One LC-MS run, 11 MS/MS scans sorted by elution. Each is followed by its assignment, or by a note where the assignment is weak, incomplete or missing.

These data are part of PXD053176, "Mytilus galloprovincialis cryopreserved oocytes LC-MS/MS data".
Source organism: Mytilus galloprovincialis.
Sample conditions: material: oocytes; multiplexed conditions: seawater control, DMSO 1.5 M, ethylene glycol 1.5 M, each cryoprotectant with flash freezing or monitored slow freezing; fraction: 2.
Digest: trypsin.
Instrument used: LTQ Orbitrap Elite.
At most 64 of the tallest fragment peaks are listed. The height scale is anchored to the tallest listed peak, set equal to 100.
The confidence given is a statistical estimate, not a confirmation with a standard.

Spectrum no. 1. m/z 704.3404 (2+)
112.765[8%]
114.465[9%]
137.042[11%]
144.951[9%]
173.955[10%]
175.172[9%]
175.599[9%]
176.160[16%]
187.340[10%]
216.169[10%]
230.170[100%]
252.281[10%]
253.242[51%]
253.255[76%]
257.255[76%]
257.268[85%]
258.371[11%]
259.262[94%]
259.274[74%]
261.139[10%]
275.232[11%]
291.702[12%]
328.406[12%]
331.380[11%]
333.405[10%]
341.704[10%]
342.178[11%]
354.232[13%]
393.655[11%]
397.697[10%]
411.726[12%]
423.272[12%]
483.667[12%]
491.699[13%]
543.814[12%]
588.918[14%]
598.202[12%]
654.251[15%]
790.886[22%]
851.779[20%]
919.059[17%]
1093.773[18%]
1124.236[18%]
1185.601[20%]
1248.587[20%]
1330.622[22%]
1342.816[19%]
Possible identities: no peptide assigned

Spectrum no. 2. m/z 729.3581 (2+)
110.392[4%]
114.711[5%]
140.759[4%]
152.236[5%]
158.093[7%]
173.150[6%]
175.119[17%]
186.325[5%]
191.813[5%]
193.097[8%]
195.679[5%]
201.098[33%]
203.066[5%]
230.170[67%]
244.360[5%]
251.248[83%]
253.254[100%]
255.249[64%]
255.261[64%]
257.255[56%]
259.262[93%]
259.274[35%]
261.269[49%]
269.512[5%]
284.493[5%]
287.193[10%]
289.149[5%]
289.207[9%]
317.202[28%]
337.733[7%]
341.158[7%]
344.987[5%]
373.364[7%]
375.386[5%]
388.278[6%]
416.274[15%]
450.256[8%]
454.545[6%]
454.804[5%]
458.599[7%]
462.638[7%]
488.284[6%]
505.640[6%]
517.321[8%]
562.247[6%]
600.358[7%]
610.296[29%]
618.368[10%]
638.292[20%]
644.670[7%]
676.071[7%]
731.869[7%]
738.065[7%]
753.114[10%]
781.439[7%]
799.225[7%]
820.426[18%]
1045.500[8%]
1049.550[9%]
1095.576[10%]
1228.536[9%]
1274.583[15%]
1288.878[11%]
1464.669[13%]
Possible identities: unassigned

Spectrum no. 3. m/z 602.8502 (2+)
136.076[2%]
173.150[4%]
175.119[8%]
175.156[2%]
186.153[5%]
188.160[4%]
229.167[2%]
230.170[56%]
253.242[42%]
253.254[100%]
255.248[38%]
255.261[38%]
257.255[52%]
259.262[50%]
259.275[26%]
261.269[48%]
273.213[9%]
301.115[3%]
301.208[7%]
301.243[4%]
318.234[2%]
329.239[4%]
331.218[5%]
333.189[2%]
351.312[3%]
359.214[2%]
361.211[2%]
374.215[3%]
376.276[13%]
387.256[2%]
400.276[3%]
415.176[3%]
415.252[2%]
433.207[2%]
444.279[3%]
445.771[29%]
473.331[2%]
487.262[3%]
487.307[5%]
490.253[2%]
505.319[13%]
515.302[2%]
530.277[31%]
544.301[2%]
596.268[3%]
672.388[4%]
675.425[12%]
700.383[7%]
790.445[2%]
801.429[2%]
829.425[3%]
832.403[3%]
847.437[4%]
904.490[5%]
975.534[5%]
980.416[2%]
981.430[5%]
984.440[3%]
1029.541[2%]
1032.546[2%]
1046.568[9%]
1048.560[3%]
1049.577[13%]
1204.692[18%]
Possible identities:
#1 [TMT6plex]-ANDAVEK[TMT6plex] (0.70)
#2 something else (0.30)
Ion assignments: {"y(1)": 376.276, "y(2)": 505.319, "y(4)": 675.425, "y(5)": 790.445, "y(6)": 904.490, "b(1)": 301.208, "b(2)": 415.252, "b(3)": 530.277, "b(5)": 700.383, "b(6)": 829.425, "y(2)-H2O": 487.307, "a(1)": 273.213, "a(2)": 387.256, "a(5)": 672.388, "a(6)": 801.429, "prec": 1204.692, "cleaved tag": 230.170}

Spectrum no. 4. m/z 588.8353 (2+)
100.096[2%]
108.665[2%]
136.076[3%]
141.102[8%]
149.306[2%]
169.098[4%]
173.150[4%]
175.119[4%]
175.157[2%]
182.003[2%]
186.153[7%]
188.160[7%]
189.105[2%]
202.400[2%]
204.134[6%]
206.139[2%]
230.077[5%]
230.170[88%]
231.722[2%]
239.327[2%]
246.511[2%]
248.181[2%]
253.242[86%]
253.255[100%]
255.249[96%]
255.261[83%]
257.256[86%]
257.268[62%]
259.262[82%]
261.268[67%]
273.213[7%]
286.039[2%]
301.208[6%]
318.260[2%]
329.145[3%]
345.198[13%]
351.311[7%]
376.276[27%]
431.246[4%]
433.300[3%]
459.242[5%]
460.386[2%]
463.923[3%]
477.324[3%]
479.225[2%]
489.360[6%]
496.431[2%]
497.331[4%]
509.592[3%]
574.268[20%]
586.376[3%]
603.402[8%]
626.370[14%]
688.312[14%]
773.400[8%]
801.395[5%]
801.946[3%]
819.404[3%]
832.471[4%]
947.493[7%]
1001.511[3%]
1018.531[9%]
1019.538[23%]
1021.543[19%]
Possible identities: unassigned

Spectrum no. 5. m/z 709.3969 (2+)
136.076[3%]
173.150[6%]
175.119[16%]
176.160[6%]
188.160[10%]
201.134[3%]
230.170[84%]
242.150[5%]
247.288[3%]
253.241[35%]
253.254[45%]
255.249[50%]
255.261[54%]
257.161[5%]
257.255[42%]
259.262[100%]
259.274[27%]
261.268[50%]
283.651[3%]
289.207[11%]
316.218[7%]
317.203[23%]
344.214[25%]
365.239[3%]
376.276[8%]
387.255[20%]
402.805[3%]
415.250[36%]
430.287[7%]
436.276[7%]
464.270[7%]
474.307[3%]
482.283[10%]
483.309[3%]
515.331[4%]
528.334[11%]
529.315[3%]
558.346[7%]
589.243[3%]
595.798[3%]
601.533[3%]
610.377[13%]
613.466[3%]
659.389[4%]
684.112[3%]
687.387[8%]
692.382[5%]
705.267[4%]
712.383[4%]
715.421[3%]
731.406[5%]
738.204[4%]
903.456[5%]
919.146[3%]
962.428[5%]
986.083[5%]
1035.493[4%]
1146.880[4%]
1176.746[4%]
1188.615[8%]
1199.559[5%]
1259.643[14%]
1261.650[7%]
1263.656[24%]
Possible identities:
#1 [TMT6plex]-SLQESEQIVR (0.65)
#2 something else (0.35)
Ion assignments: {"y(1)": 175.119, "y(4)": 515.331, "y(6)": 731.406, "b(1)": 317.203, "b(2)": 430.287, "b(3)": 558.346, "b(4)": 687.387, "b(6)": 903.456, "y(2)-NH3": 257.161, "a(1)": 289.207, "a(4)": 659.389, "cleaved tag": 230.170}

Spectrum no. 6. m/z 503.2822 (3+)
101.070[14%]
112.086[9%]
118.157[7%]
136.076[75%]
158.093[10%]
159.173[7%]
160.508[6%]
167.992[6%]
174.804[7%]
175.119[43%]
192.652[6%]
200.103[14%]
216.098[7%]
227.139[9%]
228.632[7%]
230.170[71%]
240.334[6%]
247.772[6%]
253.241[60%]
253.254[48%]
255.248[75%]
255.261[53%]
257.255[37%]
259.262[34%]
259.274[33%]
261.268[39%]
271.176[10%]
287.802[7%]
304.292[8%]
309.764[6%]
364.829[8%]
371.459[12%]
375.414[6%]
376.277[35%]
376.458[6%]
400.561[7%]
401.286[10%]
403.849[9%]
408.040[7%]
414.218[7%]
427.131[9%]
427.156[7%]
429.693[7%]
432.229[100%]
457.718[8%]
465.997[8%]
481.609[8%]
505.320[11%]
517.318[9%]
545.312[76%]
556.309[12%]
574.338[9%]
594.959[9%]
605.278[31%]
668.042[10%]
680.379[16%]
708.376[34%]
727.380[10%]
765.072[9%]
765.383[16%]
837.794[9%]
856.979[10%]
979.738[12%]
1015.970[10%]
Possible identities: no reliable match

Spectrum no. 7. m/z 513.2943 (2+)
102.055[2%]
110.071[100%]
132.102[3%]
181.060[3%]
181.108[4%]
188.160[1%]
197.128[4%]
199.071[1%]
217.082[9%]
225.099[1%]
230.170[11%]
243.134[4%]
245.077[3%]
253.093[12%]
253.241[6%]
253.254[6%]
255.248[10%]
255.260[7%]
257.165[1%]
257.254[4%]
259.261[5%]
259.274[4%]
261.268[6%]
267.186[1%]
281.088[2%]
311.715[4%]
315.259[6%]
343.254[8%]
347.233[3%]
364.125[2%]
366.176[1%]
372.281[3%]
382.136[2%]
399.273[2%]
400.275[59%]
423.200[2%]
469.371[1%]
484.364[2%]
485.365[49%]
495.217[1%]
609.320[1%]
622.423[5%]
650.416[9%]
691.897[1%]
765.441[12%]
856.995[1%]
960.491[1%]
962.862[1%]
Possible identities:
#1 [TMT6plex]-LGLHDEL (0.60)
#2 something else (0.40)
Ion assignments: {"y(1)": 132.102, "b(1)": 343.254, "b(2)": 400.275, "b(4)": 650.416, "b(5)": 765.441, "y(2)-H2O": 243.134, "y(4)-H2O": 495.217, "a(1)": 315.259, "a(2)": 372.281, "a(3)": 485.365, "a(4)": 622.423, "internal-DE-CO": 217.082, "internal-HD-CO": 225.099, "internal-DE": 245.077, "internal-HD": 253.093, "internal-HDE-H2O": 364.125, "internal-LHD": 366.176, "internal-HDE": 382.136, "internal-GLHD": 423.200, "Imm-E": 102.055, "Imm-H": 110.071, "cleaved tag": 230.170}

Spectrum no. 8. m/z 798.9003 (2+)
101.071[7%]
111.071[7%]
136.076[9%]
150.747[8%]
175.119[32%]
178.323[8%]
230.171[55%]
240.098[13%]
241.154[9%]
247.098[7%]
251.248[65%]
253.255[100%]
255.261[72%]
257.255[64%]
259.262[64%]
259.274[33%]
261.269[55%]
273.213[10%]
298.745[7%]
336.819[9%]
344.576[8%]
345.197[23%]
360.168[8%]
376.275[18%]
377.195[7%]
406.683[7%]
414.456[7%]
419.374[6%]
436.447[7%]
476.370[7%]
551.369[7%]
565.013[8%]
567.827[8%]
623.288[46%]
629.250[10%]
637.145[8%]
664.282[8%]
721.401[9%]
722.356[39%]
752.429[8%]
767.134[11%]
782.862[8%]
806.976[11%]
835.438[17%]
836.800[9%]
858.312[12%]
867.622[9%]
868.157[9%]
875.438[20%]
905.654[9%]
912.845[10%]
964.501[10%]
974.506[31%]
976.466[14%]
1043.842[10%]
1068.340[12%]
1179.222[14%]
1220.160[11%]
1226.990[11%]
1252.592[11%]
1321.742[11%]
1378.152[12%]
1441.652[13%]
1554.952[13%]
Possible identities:
#1 [TMT6plex]-DYDVLQQEMAR (0.75)
#2 something else (0.25)
Ion assignments: {"y(1)": 175.119, "y(3)": 377.195, "y(7)": 875.438, "y(8)": 974.506, "y(10)": 1252.592, "b(1)": 345.197, "b(3)": 623.288, "b(4)": 722.356, "b(5)": 835.438, "y(3)-NH3": 360.168, "Imm-Q": 101.071, "Imm-Y": 136.076, "cleaved tag": 230.171}

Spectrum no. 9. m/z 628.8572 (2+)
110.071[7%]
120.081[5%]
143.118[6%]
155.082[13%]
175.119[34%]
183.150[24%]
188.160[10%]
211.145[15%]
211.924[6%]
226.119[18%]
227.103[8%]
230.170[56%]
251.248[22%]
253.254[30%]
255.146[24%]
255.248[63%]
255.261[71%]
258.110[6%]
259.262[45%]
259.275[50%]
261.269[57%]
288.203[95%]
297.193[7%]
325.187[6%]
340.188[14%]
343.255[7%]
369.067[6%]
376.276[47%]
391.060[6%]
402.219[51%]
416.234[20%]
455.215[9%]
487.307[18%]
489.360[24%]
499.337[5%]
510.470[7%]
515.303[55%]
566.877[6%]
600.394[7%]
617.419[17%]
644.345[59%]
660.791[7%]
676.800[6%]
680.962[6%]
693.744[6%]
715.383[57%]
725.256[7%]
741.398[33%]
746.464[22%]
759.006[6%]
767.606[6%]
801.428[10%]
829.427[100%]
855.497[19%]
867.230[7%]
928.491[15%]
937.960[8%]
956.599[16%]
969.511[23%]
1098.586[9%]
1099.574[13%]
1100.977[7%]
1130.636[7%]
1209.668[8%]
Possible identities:
#1 [TMT6plex]-GDIPELDIR (0.60)
#2 something else (0.40)
Ion assignments: {"y(1)": 175.119, "y(2)": 288.203, "y(7)": 855.497, "b(2)": 402.219, "b(3)": 515.303, "b(5)": 741.398, "b(7)": 969.511, "a(3)": 487.307, "internal-IPE": 340.188, "internal-DIPE": 455.215, "cleaved tag": 230.170}
Probable second peptide in the scan: [TMT6plex]-GEVEANVPLEQIK[TMT6plex], charge 3, m/z 628.70; its peaks: y(1) 376.276, b(2) 416.234, y(2) 489.360, y(3) 617.419, b(4) 644.345, b(5) 715.383, y(4) 746.464, b(6) 829.427, b(7) 928.491, y(6) 956.599

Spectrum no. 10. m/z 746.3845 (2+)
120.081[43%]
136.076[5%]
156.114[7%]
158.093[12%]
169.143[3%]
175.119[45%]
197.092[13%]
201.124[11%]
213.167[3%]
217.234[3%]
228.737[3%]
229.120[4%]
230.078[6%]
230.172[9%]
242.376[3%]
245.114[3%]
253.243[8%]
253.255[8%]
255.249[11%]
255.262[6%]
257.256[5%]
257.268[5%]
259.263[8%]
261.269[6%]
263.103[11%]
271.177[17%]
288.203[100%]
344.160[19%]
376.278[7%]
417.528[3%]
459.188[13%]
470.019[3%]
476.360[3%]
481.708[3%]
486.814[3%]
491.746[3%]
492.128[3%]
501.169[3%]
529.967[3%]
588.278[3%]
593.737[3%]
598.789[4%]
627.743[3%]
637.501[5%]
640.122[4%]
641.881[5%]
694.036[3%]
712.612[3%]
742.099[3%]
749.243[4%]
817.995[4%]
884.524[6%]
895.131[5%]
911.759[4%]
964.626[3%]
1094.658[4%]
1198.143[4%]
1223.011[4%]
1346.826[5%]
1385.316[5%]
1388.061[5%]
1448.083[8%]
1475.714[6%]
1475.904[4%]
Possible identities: not identified

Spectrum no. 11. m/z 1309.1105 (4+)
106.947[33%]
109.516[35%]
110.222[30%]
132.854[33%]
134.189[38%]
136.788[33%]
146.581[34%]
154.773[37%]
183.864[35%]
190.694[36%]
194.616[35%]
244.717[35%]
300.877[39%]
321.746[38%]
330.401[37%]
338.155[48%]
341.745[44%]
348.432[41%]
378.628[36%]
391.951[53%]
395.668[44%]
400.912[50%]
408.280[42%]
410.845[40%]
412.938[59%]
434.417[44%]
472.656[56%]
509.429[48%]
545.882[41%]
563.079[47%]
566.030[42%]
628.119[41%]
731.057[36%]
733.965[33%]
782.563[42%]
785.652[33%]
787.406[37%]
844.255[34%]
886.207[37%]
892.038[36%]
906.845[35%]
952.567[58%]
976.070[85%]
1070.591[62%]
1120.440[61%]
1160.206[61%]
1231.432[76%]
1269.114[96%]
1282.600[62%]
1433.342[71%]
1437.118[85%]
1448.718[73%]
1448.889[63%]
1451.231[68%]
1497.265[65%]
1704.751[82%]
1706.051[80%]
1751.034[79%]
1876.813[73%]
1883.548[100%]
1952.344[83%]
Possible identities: no reliable match